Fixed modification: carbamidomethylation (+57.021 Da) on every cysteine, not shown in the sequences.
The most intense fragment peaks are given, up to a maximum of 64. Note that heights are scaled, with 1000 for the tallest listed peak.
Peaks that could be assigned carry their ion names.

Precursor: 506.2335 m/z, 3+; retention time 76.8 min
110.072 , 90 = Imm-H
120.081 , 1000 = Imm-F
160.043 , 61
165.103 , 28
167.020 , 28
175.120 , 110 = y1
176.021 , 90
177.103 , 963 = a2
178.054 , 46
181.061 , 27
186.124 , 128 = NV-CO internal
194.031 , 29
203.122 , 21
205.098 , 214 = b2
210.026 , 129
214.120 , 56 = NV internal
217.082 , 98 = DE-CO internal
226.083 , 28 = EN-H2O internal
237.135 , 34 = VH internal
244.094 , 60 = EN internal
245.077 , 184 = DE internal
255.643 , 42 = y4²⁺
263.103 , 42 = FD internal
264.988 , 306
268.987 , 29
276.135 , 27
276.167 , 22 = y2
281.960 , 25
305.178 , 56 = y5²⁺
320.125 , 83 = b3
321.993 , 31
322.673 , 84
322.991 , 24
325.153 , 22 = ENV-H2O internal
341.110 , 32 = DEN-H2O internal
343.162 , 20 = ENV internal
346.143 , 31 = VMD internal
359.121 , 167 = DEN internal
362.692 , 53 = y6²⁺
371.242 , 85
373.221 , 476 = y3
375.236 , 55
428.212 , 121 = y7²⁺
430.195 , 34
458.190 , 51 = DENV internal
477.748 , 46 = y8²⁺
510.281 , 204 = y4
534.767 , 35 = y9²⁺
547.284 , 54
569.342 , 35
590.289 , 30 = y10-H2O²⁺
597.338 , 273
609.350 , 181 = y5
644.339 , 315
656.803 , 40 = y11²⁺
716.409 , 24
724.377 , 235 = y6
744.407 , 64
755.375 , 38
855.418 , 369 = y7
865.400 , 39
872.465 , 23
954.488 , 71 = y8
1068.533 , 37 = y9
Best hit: GFDENVMDVHPTR
Chance of being right: 99%
PTMs: none
Calculated mass: 1515.6776 Da
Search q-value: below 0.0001
Neutral mass: 1515.679 Da
Looks chimeric with: RTLPEFQPGDTVR (3+, m/z 505.94): b3 at 371.24, y3 at 375.24, y5 at 547.28, b5 at 597.34, y6 at 644.34, b6 at 744.41, b7 at 872.47

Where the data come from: For digestion, trypsin was used. Recorded on Q Exactive.